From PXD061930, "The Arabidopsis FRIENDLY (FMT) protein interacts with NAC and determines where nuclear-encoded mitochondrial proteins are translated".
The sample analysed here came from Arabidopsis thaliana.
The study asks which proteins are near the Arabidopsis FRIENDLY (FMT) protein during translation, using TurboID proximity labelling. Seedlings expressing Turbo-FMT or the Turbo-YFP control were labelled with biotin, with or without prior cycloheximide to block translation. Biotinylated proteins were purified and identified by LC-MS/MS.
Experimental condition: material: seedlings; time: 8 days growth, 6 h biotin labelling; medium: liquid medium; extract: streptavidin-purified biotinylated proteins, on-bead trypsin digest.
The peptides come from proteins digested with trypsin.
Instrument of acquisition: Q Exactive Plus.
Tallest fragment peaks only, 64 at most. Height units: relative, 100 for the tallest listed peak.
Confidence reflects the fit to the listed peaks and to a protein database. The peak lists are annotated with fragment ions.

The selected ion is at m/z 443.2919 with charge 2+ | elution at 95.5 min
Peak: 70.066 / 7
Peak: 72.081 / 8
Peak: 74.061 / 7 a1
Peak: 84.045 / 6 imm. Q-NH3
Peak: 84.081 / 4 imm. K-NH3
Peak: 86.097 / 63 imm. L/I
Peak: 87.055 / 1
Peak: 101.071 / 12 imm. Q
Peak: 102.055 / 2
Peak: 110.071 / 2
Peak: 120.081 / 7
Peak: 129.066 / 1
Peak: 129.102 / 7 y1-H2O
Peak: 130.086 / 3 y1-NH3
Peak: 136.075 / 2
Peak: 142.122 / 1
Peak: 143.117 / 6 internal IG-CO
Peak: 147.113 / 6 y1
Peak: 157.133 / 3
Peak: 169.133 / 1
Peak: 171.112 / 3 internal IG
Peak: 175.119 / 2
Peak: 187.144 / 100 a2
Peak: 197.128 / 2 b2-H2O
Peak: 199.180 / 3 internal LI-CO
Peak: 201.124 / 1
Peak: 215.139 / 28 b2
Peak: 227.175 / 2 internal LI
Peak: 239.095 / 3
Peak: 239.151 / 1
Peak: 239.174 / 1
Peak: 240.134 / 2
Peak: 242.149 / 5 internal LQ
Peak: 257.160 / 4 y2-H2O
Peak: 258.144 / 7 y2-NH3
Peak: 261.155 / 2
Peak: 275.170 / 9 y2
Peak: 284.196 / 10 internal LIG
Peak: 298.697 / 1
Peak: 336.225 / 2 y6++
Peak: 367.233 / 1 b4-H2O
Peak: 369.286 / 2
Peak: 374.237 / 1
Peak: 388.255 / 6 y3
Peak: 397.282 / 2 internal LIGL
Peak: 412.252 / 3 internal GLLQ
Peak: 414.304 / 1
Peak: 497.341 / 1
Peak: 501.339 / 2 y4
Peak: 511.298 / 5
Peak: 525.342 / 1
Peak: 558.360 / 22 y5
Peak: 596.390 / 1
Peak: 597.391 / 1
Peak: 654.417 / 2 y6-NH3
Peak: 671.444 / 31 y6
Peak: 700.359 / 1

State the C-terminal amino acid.
That is lysine (K).

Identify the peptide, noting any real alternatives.
1. TLIGLLQK (confidence 99%)

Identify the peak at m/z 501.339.
That's y4 at m/z 501.339, in other words the last 4 residues (LLQK), charge 1+.

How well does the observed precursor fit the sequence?
That is an error of -0.3 ppm, since the calculated m/z is 443.2920.

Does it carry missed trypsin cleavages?
No missed sites.

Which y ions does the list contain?
y1, y2, y3, y4, y5 and y6.